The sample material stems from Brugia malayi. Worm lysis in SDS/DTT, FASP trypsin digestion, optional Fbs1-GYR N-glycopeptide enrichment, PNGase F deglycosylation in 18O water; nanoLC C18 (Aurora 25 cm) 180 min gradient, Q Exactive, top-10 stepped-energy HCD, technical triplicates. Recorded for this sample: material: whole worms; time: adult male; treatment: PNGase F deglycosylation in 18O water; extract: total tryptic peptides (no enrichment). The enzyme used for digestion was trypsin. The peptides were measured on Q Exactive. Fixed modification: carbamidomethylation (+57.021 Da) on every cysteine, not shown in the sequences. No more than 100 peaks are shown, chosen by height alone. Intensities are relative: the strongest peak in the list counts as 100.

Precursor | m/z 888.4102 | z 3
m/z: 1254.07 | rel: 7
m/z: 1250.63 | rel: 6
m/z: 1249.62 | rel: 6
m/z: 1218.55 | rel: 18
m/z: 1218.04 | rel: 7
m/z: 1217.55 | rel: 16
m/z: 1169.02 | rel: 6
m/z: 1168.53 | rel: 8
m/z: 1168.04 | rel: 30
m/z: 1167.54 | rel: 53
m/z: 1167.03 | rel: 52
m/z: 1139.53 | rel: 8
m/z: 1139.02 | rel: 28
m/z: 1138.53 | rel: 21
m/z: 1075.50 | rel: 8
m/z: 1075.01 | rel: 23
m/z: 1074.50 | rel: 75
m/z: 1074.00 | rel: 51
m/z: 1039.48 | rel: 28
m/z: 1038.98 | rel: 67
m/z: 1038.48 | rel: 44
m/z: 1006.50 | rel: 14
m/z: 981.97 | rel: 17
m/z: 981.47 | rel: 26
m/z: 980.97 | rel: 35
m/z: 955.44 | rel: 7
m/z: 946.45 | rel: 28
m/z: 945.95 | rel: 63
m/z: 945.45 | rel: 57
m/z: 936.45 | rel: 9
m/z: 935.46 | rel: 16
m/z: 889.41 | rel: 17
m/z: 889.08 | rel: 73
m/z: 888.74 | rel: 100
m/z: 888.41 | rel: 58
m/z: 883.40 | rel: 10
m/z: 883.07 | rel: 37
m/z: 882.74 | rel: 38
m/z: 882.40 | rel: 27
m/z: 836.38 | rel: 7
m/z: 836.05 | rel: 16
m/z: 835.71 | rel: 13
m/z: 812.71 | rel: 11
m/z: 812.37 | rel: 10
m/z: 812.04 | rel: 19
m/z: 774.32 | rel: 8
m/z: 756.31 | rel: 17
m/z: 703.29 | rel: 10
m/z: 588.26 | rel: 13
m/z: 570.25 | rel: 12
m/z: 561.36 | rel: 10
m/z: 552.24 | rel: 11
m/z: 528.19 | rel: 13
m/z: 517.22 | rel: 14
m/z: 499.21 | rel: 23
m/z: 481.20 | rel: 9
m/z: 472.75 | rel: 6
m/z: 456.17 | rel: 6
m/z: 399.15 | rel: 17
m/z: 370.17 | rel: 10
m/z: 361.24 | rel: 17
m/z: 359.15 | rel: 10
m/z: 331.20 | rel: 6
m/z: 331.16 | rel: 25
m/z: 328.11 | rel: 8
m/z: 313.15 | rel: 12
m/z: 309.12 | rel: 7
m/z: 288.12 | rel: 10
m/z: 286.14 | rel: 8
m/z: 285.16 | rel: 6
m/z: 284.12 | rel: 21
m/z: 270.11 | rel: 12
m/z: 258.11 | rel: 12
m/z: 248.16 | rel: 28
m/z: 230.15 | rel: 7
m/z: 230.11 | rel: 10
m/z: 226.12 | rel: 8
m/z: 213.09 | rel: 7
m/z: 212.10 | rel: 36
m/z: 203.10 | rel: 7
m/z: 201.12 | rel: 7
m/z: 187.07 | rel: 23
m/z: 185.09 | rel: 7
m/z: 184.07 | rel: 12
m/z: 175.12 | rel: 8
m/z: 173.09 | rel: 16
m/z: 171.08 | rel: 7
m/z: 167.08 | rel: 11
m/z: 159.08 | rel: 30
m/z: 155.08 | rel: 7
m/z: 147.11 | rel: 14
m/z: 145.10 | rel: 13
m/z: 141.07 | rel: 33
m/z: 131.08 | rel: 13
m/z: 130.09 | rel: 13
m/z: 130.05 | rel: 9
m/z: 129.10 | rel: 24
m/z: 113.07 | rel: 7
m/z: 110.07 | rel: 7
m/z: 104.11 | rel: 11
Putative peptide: GTATGEADAPADDEIDKASGDDTVLTK - firm, 99%
Molecular formula: C108H175N29O49 | Monoisotopic mass: 2662.2093 Da | Matched intensity: 90% | Backbone bonds with an ion: 15 of 26 | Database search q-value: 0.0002 | Taxon: Brugia malayi | Observed mass: 2662.209 Da | Order not shown by the fragments: G1-T2, P10-I15, D16-K17, S19-D22, T23-V24
Interpreted peaks: y1-H2O = 129.10 | y1-NH3 = 130.09 | a2 = 131.08 | b2-H2O = 141.07 | int TA-CO = 145.10 | y1 = 147.11 | int TA-H2O = 155.08 | b2 = 159.08 | int TA = 173.09 | int GE = 187.07 | int TV = 201.12 | b3-H2O = 212.10 | b3 = 230.11 | y2-H2O = 230.15 | y2 = 248.16 | int GEA = 258.11 | int TGE-H2O = 270.11 | int DAP = 284.12 | int TGE = 288.12 | b4-H2O = 313.15 | b4 = 331.16 | int ATGE = 359.15 | y3 = 361.24 | b5-H2O = 370.17 | int PADD = 399.15 | b6-H2O = 499.21 | b6 = 517.22 | int PADDE = 528.19 | y5 = 561.36 | b7-H2O = 570.25 | b7 = 588.26 | b8 = 703.29 | b9-H2O = 756.31 | b9 = 774.32 | y24+++ = 812.04 | y24+++ isotope = 812.37 | y24+++ 2nd isotope = 812.71 | y25+++ = 835.71 | y25+++ isotope = 836.05 | y25+++ 2nd isotope = 836.38 | parent-H2O+++ = 882.40 | parent-H2O+++ isotope = 882.74 | parent-H2O+++ 2nd isotope = 883.07 | parent-H2O+++ 3rd isotope = 883.40 | parent+++ = 888.41 | parent+++ isotope = 888.74 | parent+++ 2nd isotope = 889.08 | parent+++ 3rd isotope = 889.41 | y9 = 935.46 | y18-H2O++ = 936.45 | y18++ = 945.45 | y18++ isotope = 945.95 | y18++ 2nd isotope = 946.45 | y19++ = 980.97 | y19++ isotope = 981.47 | y19++ 2nd isotope = 981.97 | y10 = 1006.50 | y20++ = 1038.48 | y20++ isotope = 1038.98 | y20++ 2nd isotope = 1039.48 | y21++ = 1074.00 | y21++ isotope = 1074.50 | y21++ 2nd isotope = 1075.01 | y21++ 3rd isotope = 1075.50 | y22++ = 1138.53 | y22++ isotope = 1139.02 | y22++ 2nd isotope = 1139.53 | y23++ = 1167.03 | y23++ isotope = 1167.54 | y23++ 2nd isotope = 1168.04 | y23++ 3rd isotope = 1168.53 | y24++ = 1217.55 | y24++ isotope = 1218.04 | y24++ 2nd isotope = 1218.55 | y12 = 1249.62 | y12 isotope = 1250.63